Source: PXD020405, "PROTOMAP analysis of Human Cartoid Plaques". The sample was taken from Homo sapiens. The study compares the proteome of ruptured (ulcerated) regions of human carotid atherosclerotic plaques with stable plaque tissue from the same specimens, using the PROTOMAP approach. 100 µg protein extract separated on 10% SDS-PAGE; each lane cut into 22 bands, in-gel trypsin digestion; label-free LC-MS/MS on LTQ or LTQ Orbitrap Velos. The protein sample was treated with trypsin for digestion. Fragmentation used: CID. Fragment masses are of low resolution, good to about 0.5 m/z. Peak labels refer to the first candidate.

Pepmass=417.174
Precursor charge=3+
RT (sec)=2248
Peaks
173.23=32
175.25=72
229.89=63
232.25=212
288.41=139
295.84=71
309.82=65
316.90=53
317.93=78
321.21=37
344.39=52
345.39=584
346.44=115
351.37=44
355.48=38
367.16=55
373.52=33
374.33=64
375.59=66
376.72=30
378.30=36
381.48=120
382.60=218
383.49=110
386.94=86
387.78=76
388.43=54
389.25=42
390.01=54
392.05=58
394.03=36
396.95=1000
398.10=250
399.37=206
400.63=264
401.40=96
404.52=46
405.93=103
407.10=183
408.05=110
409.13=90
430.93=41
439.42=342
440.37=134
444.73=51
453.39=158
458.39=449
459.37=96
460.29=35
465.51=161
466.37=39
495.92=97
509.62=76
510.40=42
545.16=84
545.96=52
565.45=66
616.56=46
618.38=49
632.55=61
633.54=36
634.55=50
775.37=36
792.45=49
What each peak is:
175.25: y1
232.25: y2
309.82: y5 2+
321.21: b2
345.39: y3
396.95: y6 2+ or b5 2+
453.39: b6 2+
458.39: y4
459.37: y4 M+1
465.51: y7 2+
545.16: y8 2+
618.38: y5
Top candidate: C[+57.0215]C[+57.0215]HC[+71.0371]C[+57.0215]LLGR (prob. 75%)